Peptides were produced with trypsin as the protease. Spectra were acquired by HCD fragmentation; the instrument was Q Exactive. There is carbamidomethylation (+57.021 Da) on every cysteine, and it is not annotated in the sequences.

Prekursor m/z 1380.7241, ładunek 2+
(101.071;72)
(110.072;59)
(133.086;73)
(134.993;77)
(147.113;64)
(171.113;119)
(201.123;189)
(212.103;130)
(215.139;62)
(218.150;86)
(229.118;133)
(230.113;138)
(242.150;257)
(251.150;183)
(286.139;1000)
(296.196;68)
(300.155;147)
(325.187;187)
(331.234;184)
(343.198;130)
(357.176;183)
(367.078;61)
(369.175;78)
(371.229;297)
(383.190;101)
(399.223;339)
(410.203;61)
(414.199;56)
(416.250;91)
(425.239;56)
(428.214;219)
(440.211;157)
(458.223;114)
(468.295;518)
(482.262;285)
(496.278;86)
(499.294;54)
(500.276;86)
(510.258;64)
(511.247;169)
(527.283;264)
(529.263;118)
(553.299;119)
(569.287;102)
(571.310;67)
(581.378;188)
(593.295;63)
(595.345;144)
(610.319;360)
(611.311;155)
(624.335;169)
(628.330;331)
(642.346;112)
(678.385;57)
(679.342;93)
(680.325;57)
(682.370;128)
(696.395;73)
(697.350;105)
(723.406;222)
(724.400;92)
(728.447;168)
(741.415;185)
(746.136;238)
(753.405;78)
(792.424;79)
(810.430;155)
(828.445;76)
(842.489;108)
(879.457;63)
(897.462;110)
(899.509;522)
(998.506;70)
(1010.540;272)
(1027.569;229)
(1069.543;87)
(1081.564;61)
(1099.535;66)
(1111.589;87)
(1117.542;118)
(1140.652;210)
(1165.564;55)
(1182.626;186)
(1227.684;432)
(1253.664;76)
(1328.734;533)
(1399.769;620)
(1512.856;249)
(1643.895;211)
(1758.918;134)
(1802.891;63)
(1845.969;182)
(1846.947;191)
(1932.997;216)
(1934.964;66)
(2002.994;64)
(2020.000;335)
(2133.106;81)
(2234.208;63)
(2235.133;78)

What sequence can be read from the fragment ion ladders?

Converting the precursor at m/z 1380.7241 (2+) to neutral mass gives 2759.434 Da.

Here is the y series, read from the C-terminus and starting from water plus a proton (19.018):
y1 147.113: +128.095 = K
y2 218.150: +71.037 = A
y3 331.234: +113.084 = L/I
y4 468.295: +137.061 = H
y5 581.378: +113.083 = L/I
y6 728.447: +147.069 = F
y7 842.489: +114.042 = N
y8 899.509: +57.020 = G
y9 1027.569: +128.060 = Q
y10 1140.652: +113.083 = L/I
y11 1227.684: +87.032 = S
y12 1328.734: +101.050 = T
y13 1399.769: +71.035 = A
y14 1512.856: +113.087 = L/I
y15 1643.895: +131.039 = M
y16 1758.918: +115.023 = D
y17 1845.969: +87.051 = S
y18 1932.997: +87.028 = S
y20 2133.106: +200.109 = a gap (could be L/I + S, or T + V, in either order)
Intact peptide (MH+) less the final y ion: 627.33 = an unresolved gap

b ladder from the N-terminus, baseline proton = 1.007:
b2 171.113: +170.106 = a gap (could be A + V, or G + L/I, in either order)
b3 286.139: +115.026 = D
b4 399.223: +113.084 = L/I
b5 527.283: +128.060 = Q
b6 628.330: +101.047 = T
b7 741.415: +113.085 = L/I
b8 828.445: +87.030 = S
b 1117.542: +289.097 = an unresolved gap

Result: {170.106}DLQTLSSSDMLATSLQGNFLHLAK, incomplete where a mass is shown. Read L as L or I.

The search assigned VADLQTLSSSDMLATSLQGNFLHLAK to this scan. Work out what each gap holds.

170.106 Da is VA, whose residues add up to 170.106.
The peptide's calculated mass is 2759.416 Da.

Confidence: probable, 90%
Peak annotations: {"101.071": "Imm-Q", "110.072": "Imm-H", "147.113": "y1+", "171.113": "b2+", "201.123": "y2-NH3+", "212.103": "int. QT-H2O", "215.139": "int. TL", "218.150": "y2+", "229.118": "int. DL", "230.113": "int. QT", "242.150": "int. LQ", "251.150": "int. LH", "286.139": "b3+", "300.155": "int. ADL", "325.187": "int. LQT-H2O", "331.234": "y3+", "343.198": "int. LQT", "357.176": "int. DLQ", "371.229": "a4+", "399.223": "b4+", "428.214": "int. ADLQ", "458.223": "int. DLQT", "468.295": "y4+", "510.258": "b5-NH3+", "527.283": "b5+", "581.378": "y5+", "610.319": "b6-H2O+", "628.330": "b6+", "723.406": "b7-H2O+", "728.447": "y6+", "741.415": "b7+", "810.430": "b8-H2O+", "828.445": "b8+", "842.489": "y7+", "897.462": "b9-H2O+", "899.509": "y8+", "1010.540": "y9-NH3+", "1027.569": "y9+", "1099.535": "b11-H2O+", "1117.542": "b11+", "1140.652": "y10+", "1227.684": "y11+", "1328.734": "y12+", "1399.769": "y13+", "1512.856": "y14+", "1643.895": "y15+", "1758.918": "y16+", "1845.969": "y17+", "1932.997": "y18+", "2002.994": "y19-NH3+", "2020.000": "y19+", "2133.106": "y20+"}